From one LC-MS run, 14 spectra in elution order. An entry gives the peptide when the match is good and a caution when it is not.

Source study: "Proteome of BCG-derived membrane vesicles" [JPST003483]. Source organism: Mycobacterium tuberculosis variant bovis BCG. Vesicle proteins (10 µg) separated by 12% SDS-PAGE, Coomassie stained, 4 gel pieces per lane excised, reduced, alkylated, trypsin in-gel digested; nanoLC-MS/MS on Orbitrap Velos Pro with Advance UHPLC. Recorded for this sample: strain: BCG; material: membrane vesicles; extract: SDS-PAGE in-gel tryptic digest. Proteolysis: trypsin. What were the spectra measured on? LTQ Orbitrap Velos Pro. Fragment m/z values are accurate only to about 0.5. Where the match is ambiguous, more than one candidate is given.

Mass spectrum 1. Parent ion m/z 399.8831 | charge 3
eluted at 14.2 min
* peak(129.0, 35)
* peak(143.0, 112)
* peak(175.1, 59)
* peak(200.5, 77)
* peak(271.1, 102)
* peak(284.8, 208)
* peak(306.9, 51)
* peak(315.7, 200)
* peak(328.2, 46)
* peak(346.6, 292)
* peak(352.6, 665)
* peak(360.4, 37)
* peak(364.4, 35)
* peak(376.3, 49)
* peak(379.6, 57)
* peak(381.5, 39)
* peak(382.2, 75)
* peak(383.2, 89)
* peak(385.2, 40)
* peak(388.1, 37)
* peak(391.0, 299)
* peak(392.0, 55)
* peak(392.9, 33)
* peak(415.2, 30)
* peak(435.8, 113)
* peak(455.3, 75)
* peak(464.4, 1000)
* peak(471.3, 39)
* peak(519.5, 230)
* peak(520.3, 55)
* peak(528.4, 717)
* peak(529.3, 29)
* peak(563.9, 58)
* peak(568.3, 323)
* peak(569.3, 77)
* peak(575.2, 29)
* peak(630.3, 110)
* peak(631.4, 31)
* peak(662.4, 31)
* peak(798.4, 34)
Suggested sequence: AAQGSSKPAPGAR (almost certain)
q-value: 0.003 | Neutral mass: 1196.627 Da
Fragment ions:
y10^2 464.4
y11^2 528.4
y11^3 352.6
y6 568.3
b9-H2O^2 or b9-NH3^2 391.0
y11-H2O^3 346.6
y6^2 284.8
b7^2 315.7
y9^2 435.8
b2 143.0
b7 630.3
b3 271.1
y4-NH3 or y8-H2O^2 383.2
y6 13C 569.3
y4-H2O 382.2
y1 175.1
y12^2 563.9
b4 328.2
y5 471.3
b8^2 364.4
b9 798.4
b7 13C 631.4
b5 415.2

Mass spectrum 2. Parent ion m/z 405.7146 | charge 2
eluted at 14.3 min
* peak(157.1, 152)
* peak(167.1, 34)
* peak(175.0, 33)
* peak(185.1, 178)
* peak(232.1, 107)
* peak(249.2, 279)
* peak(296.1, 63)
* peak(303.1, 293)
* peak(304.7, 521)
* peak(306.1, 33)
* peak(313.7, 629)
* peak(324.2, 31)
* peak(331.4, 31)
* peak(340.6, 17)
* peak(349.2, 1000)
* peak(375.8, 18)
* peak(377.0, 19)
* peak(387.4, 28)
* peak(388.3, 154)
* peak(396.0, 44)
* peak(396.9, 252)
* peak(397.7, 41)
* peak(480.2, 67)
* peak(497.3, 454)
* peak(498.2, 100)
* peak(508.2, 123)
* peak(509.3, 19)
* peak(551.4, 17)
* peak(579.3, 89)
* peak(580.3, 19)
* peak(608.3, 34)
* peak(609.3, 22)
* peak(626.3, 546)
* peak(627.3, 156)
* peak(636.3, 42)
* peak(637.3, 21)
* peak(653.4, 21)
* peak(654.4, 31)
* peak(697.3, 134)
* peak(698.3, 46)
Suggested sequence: LAEH(cam)AGR (highly likely)
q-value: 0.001 | Neutral mass: 809.415 Da
Fragment ions:
y6^2 349.2
y5^2 313.7
y5 626.3
y5-H2O^2 304.7
y4 497.3
y3 303.1
y4^2 249.2
parent-H2O^2 396.9
b2 185.1
y5 13C 627.3
a2 or y1-H2O 157.1
y6 697.3
b4 508.2
y2 232.1
y4 13C 498.2
b5 579.3
b3-H2O 296.1
y6 13C 698.3
b6 636.3
b2-H2O 167.1
y1 175.0
b6 13C 637.3
b5 13C 580.3
b4 13C 509.3

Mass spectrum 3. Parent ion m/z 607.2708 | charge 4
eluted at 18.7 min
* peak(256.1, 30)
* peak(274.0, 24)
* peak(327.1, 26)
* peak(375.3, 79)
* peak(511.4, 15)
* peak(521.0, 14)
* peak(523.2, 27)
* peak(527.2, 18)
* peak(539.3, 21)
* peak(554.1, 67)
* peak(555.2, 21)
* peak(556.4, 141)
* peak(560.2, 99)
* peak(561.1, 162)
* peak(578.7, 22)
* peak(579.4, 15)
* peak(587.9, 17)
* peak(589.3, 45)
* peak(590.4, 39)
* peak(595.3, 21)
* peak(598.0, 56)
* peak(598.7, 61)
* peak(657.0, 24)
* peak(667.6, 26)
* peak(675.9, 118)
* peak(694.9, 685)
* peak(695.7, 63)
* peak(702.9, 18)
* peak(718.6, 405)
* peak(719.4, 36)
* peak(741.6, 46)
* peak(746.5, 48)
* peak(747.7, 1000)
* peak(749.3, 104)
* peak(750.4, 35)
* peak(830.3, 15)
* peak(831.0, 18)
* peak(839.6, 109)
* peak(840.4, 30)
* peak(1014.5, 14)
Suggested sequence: DASAGGEAGHQEHH(cam)HVPESGFGR (less likely) or DASAGGEAGHQEHHH(cam)VPESGFGR (less likely) or DASAGGEAGH(cam)QEHHHVPESGFGR (less likely) or DASAGGEAGHQEH(cam)HHVPESGFGR (less likely)
Neutral mass: 2425.054 Da
Fragment ions for the leading candidate:
y21^3 747.7
y19^3 694.9
y20^3 718.6
y18^3 675.9
b16^2 839.6
y7 749.3
a7 or b16^3 560.2
y7^2 375.3
y7 13C 750.4
b3-H2O 256.1
y5 523.2
b3 274.0

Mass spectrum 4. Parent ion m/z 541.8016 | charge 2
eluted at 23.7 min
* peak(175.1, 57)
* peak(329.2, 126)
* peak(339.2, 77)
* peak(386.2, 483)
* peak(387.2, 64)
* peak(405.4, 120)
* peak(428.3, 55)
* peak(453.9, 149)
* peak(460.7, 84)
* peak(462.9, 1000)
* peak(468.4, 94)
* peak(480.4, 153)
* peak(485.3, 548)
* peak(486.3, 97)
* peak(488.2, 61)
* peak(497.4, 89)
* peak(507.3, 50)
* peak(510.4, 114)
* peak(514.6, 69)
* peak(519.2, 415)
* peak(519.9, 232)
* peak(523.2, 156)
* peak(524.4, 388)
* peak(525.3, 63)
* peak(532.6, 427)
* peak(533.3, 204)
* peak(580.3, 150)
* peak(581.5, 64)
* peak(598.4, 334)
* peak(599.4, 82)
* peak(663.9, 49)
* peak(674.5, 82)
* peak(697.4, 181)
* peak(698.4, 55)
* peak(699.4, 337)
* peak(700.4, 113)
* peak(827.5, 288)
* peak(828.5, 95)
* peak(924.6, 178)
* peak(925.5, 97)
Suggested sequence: (cam)-TPQTLVGGPR (highly likely)
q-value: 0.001 | Neutral mass: 1081.589 Da
Fragment ions:
y9^2 462.9
y5 or b4 485.3
y4 386.2
parent-H2O^2 532.6
y7 699.4
y6 598.4
y8 827.5
b6 697.4
y9 924.6
b5-H2O 580.3
y9-H2O^2 453.9
y3 329.2
y8-H2O^2 405.4
y7 13C 700.4
y9 13C 925.5
y8 13C 828.5
y6 13C 599.4
b5-H2O 13C 581.5
y4 13C 387.2
y1 175.1
b6 13C 698.4

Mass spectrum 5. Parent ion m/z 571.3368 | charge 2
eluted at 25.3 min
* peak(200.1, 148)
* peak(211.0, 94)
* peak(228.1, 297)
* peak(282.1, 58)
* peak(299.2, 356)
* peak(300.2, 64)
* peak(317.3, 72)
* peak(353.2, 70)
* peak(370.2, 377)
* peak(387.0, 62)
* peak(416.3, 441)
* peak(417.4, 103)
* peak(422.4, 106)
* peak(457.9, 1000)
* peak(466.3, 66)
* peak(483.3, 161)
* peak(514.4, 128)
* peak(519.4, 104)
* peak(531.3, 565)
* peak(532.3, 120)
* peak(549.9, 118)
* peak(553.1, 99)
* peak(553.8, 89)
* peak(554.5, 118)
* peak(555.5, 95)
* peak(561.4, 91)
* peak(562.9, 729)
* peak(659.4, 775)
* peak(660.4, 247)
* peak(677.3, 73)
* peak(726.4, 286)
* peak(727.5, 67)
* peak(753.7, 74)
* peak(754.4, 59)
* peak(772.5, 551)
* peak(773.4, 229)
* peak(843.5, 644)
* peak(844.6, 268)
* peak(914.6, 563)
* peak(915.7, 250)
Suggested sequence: NLAAIKDVAAR (almost certain)
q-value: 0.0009 | Neutral mass: 1140.659 Da
Fragment ions:
y9^2 457.9
y6 659.4
y8 843.5
y5 531.3
y9 914.6
y7 772.5
y4 416.3
b4 370.2
b3 299.2
b2 228.1
b7 726.4
y8 13C 844.6
y9 13C 915.7
y6 13C 660.4
y7 13C 773.4
b5 483.3
a2 200.1
y10^2 514.4
y5 13C 532.3
y8^2 422.4
y4 13C 417.4
b2-NH3 211.0
y3 317.3
b4-NH3 353.2
b7 13C 727.5
b5-NH3 466.3
y7^2 387.0
y7-H2O 754.4
b3-NH3 282.1

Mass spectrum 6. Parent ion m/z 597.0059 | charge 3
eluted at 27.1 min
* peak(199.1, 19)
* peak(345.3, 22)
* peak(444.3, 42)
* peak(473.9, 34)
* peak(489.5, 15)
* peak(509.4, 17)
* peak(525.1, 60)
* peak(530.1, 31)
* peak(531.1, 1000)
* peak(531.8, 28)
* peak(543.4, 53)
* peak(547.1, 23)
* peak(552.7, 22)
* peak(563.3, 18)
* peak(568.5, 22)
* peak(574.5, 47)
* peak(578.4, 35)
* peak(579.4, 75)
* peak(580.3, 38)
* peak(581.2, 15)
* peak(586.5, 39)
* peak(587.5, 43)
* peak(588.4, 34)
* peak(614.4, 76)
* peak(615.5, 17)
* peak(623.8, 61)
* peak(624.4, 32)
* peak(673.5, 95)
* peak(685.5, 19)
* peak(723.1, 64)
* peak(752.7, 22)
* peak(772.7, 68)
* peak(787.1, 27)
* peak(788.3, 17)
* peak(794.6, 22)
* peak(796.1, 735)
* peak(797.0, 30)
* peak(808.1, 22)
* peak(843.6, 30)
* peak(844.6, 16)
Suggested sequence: VVPSAQH(cam)GIASAAVVVAR (more likely than not)
Neutral mass: 1787.996 Da
Fragment ions:
y16^3 531.1
y16^2 796.1
b14^2 673.5
y6 614.4
b15^2 723.1
b13^2 623.8
y5 543.4
y4 444.3
b9^2 473.9
y9 843.6
y3 345.3
b17^2 808.1
y6 13C 615.5
y9 13C 844.6

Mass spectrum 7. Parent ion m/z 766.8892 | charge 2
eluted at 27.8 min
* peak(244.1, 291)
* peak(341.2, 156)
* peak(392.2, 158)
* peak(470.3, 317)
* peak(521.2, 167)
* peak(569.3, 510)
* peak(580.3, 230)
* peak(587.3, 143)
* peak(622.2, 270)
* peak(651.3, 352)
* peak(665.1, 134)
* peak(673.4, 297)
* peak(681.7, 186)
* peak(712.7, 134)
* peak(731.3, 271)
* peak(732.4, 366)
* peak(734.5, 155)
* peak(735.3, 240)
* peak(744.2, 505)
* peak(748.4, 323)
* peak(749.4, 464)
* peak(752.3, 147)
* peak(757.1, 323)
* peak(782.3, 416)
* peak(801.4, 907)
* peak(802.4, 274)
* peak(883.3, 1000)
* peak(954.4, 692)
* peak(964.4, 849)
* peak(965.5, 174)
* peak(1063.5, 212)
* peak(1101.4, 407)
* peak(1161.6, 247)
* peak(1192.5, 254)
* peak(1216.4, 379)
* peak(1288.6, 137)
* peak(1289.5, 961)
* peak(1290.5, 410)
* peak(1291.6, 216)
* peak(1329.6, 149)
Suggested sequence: (cam)-ALVEVYGADDAQPK (about even)
Neutral mass: 1531.764 Da
Fragment ions:
b12 1289.5
y8 801.4
y9 964.4
b5 569.3
y7 744.2
b12 13C 1290.5
b6 732.4
b4 470.3
y6 673.4
y2 244.1
y8 13C 802.4
y11 1192.5
b11 1161.6
y12 1291.6
y10 1063.5
y9 13C 965.5
y8-H2O^2 392.2
b3 341.2

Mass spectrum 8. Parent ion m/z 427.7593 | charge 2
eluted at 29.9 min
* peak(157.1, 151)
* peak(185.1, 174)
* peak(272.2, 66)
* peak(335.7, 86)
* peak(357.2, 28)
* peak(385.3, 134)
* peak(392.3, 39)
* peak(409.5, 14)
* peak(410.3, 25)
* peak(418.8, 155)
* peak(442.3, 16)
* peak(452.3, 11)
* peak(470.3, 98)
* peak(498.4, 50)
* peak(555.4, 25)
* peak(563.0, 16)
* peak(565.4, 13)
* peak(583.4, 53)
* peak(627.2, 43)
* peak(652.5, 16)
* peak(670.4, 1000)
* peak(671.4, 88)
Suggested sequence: ALN(deam)GLLPR (almost certain)
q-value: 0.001 | Neutral mass: 853.504 Da
Fragment ions:
y6 670.4
b2 185.1
parent-H2O^2 418.8
y1-H2O or a2 157.1
y3 385.3
b5 470.3
y6 13C 671.4
y6^2 335.7
b6 583.4
y4 498.4
y7^2 392.3
b4 357.2
b6-H2O 565.4
b5-H2O 452.3

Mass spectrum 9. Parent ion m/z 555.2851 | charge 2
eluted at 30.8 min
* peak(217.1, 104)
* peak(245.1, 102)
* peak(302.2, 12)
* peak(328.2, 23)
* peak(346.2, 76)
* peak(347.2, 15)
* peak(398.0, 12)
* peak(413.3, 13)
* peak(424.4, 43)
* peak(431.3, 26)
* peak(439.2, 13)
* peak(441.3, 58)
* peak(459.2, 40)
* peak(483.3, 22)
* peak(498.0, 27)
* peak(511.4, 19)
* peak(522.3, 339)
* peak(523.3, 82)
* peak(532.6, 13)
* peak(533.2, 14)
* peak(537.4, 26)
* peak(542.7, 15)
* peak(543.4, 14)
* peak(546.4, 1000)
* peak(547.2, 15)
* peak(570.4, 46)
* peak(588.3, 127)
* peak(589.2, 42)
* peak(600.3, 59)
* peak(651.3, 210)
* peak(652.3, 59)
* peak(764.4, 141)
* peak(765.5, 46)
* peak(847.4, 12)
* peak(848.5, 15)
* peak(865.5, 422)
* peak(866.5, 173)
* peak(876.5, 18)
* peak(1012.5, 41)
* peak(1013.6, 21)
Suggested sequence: PFTLEPYSR (almost certain)
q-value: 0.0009 | Neutral mass: 1108.556 Da
Fragment ions:
parent-H2O^2 546.4
y7 865.5
y4 522.3
y5 651.3
y7 13C 866.5
y6 764.4
b5 588.3
a2 217.1
b2 245.1
y4 13C 523.3
b3 346.2
y5 13C 652.3
b4-H2O 441.3
y6 13C 765.5
b5-H2O 570.4
y7-H2O^2 424.4
b5 13C 589.2
y8 1012.5
b4 459.2
a4 431.3
b3-H2O 328.2
y8 13C 1013.6

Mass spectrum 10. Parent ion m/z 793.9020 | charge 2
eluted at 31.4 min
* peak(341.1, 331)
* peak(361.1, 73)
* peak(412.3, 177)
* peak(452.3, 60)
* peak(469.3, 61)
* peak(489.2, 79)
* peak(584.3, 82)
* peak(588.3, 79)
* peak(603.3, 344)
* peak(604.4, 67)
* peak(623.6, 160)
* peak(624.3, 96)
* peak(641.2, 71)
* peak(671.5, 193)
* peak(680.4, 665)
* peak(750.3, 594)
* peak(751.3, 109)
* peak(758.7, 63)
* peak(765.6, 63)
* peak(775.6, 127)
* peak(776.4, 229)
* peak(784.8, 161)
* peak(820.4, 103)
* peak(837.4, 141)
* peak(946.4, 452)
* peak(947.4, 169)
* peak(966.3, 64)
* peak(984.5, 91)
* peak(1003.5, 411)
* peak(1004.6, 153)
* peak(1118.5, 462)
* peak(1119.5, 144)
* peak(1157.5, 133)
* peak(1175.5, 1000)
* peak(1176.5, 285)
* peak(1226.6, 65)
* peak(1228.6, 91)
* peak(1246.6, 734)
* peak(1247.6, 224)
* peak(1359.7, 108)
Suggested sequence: NLLAGN(deam)GPVFNQGER (almost certain)
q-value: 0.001 | Neutral mass: 1585.789 Da
Fragment ions:
y11 1175.5
y12 1246.6
y13^2 680.4
y6 750.3
y10 1118.5
y8 946.4
y9 1003.5
y5 603.3
b3 341.1
y11 13C 1176.5
y12 13C 1247.6
y13-H2O^2 671.5
b4 412.3
y8 13C 947.4
parent-H2O^2 784.8
y12^2 623.6
y9 13C 1004.6
y10 13C 1119.5
b9 837.4
y11-H2O 1157.5
y6 13C 751.3
y13 1359.7
b9-NH3 820.4
b7-NH3 624.3
b10 984.5
y12-H2O 1228.6
b6 584.3
y11^2 588.3
y4 489.2
y3 361.1
b7 641.2
y5 13C 604.4
b12 1226.6
b10-H2O 966.3
b5 469.3
b5-NH3 452.3

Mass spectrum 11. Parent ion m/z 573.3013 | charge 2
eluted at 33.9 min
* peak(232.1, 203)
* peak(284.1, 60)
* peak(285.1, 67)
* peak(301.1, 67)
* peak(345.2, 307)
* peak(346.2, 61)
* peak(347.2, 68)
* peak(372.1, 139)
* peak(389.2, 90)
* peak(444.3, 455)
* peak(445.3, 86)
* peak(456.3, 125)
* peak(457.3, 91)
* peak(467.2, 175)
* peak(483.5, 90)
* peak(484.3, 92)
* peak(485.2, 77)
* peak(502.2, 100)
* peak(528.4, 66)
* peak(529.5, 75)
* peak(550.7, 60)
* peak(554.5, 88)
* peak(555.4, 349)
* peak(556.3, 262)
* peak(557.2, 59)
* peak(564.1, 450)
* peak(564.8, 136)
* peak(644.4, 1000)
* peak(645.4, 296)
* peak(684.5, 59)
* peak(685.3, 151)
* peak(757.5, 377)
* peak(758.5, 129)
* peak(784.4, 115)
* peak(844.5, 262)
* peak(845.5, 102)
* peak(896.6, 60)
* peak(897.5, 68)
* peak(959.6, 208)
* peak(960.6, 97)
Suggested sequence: WN(deam)SIAEVIGR (highly likely)
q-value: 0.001 | Neutral mass: 1144.588 Da
Fragment ions:
y6 644.4
y4 444.3
parent-H2O^2 564.1
y7 757.5
y3 345.2
y6 13C 645.4
y8 844.5
y9 959.6
y2 232.1
b6-NH3 685.3
b3-NH3 372.1
y7 13C 758.5
b7-NH3 784.4
y8 13C 845.5
b4 502.2
y9 13C 960.6
b4-H2O 484.3
b3 389.2
y4 13C 445.3
b8-NH3 897.5
b2-NH3 285.1
b2-H2O 284.1
b8-H2O 896.6

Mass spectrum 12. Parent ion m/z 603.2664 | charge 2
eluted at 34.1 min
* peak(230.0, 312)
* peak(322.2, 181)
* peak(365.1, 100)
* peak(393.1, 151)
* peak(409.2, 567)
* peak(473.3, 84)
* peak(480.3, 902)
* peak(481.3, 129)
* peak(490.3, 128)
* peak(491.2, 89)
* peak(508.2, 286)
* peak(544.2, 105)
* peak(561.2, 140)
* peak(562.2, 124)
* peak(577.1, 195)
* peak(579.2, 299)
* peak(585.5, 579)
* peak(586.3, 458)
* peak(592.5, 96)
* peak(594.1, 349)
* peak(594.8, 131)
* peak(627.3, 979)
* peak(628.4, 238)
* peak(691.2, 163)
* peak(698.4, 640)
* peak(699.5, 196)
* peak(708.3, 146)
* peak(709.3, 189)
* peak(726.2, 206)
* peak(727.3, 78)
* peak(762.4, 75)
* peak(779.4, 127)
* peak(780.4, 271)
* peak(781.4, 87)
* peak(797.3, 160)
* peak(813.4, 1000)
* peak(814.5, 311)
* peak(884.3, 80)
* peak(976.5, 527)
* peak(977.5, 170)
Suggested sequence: N(deam)NYDAFASFR (more likely than not) or NN(deam)YDAFASFR (less likely)
Neutral mass: 1204.518 Da
Fragment ions for the leading candidate:
y7 813.4
y5 627.3
y4 480.3
y6 698.4
y3 409.2
y8 976.5
parent-H2O^2 594.1
b2 230.0
y7 13C 814.5
b5 579.2
b4 508.2
b7-NH3 780.4
y5 13C 628.4
b6 726.2
y6 13C 699.5
b6-NH3 709.3
y2 322.2
y8 13C 977.5
b7 797.3
b3 393.1
b6-H2O 708.3
b5-H2O 561.2
y4 13C 481.3
b4-H2O 490.3
a3 365.1
b7-NH3 13C 781.4
b8 884.3
b6 13C 727.3

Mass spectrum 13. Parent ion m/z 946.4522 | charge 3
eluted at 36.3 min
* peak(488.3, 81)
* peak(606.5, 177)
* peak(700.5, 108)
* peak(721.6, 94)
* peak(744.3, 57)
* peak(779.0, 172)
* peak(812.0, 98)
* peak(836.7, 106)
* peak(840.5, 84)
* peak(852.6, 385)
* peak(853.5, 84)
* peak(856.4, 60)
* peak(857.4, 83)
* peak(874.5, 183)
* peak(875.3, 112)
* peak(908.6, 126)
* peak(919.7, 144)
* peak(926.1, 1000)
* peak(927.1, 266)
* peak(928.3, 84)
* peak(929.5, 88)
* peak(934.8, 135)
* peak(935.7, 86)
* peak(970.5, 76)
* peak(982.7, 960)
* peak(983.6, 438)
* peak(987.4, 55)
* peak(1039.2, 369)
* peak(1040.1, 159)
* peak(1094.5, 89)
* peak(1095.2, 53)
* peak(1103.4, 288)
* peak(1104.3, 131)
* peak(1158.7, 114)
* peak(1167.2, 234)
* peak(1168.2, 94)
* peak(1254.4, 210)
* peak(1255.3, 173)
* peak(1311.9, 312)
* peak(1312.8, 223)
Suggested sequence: NTDC(pam)QQILFM(ox)DDDIRLEPDSILR (more likely than not)
Neutral mass: 2836.335 Da
Fragment ions:
y15^2 926.1
y16^2 982.7
y14^2 852.6
y17^2 1039.2
y21^2 1311.9
y18^2 1103.4
y20^2 1254.4
b7 874.5
y10^2 606.5
y13^2 779.0
y22^3 908.6
b7 13C 875.3
y6 700.5
y20^3 836.7
y12^2 721.6
b7-NH3 857.4
y4 488.3
b8-NH3 970.5
b7-H2O 856.4
b6-NH3 744.3
b8 987.4

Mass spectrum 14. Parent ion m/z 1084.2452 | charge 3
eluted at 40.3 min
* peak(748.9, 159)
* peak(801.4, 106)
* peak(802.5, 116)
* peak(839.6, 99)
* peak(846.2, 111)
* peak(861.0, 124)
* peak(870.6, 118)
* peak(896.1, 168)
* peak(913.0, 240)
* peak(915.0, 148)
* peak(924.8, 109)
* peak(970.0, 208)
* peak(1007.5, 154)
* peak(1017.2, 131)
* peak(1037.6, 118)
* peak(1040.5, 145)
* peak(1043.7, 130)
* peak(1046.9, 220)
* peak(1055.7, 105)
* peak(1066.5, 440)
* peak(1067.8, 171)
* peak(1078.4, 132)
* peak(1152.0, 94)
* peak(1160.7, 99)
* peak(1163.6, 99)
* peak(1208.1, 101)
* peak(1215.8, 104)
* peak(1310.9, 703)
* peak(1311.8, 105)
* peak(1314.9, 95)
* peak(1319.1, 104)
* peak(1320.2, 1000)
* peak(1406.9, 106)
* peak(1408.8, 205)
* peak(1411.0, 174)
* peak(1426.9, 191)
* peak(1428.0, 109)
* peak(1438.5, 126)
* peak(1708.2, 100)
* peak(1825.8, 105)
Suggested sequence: ALDISIPC(cam)SAIATLPAN(deam)GGLVLSTLPAGGVDTGK (more likely than not)
Neutral mass: 3249.714 Da
Fragment ions:
y28^2 1320.2
y28-H2O^2 1310.9
b22-H2O^2 1066.5
y23-H2O^2 1046.9
y21^2 970.0
b14-H2O 1408.8
b14 1426.9
y15-NH3 or y30-H2O^2 1411.0
parent-H2O^3 1078.4
b8 870.6
y9 801.4
y23^2 1055.7
y13 1215.8
y14 1314.9